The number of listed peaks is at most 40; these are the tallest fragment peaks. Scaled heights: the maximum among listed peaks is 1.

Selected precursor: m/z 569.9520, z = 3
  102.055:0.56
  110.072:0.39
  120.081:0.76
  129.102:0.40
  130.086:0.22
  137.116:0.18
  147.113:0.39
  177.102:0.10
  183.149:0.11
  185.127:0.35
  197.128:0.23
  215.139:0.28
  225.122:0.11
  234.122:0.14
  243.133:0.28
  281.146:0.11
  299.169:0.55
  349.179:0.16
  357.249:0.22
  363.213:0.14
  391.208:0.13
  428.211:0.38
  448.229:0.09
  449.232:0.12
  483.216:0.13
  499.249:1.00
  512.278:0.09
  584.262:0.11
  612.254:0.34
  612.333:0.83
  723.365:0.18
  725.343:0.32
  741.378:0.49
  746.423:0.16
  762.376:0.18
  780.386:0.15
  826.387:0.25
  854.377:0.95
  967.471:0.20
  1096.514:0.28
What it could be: {"SNR[Label:13C(6)15N(4)]DELELELAENR[Label:13C(6)15N(4)]": "99%"}
PTMs: a heavy SILAC label on R3 and a heavy SILAC label on R14
Error: +0.2 ppm
Matched intensity: 63%
Bonds covered: 10 of 13
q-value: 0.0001
Protein match: Nuclear mitotic apparatus protein 1 (NUMA1, Q14980)
Measured neutral mass: 1706.834 Da
Order not shown by the fragments: S1-D4
Peak assignments:
immonium E 102.06
y1 185.13
internal EL-28 215.14
internal EL-18 225.12
internal EL 243.13
y2 299.17
y3 428.21
b4 483.22
y4 499.25
a5 584.26
b5 612.25
y5 612.33
y6-18 723.37
b6 725.34
y6 741.38
a7 826.39
b7 854.38
b8 967.47
b9 1096.51

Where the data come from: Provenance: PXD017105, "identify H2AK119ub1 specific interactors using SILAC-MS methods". Sample origin: Homo sapiens. Conditions of this sample: strain: HEK293T; material: nuclear extract pull-down; extract: mononucleosome pull-down, in-gel digest; bait: H2AK119ub1 mononucleosome and unmodified H2A mononucleosome mixed. The protein sample was treated with trypsin for digestion. The spectra come from Q Exactive, and fragmentation was by HCD.